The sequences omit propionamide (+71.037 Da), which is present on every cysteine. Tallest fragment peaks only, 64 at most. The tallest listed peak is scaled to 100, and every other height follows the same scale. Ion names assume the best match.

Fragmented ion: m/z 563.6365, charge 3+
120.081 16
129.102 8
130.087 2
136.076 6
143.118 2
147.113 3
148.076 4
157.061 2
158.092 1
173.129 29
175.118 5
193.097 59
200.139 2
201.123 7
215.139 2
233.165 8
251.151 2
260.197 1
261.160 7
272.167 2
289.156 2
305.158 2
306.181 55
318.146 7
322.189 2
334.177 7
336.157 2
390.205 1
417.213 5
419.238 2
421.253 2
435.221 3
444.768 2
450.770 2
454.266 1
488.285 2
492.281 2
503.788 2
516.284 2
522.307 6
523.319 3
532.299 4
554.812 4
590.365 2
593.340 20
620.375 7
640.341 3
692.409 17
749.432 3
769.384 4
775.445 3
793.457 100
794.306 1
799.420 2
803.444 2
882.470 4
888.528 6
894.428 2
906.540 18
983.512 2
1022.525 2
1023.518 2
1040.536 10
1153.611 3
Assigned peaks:
mz,ion
147.113,y1
260.197,y2
640.341,y5
769.384,y6
882.470,y7
983.512,y8
1040.536,y9
1153.611,y10
201.123,b2
129.102,y1-H2O
130.087,y1-NH3
1022.525,y9-H2O
1023.518,y9-NH3
173.129,a2
120.081,immonium F
Shortlist:
* SISTFLGTLENEHLK [near certain, 98%]
PTMs: none; Molecular formula: C75H121N19O25; Calculated monoisotopic mass: 1687.8781 Da; Precursor mass error: +5.7 ppm; Share of listed intensity explained: 19%; Bonds covered: 9 of 14; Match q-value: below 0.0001; From protein: Protein FAM193A (FAM193A, P78312); Protein positions: 47-61; Organism: Homo sapiens; Order not shown by the fragments: S1-I2, S3-F5, N11-H13

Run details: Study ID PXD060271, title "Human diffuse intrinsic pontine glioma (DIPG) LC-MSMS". The origin of the sample is Homo sapiens. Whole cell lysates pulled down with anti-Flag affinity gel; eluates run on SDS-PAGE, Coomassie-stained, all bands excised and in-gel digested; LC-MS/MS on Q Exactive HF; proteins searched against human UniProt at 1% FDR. The protein sample was treated with trypsin for digestion. Data were collected with HCD fragmentation on Q Exactive HF.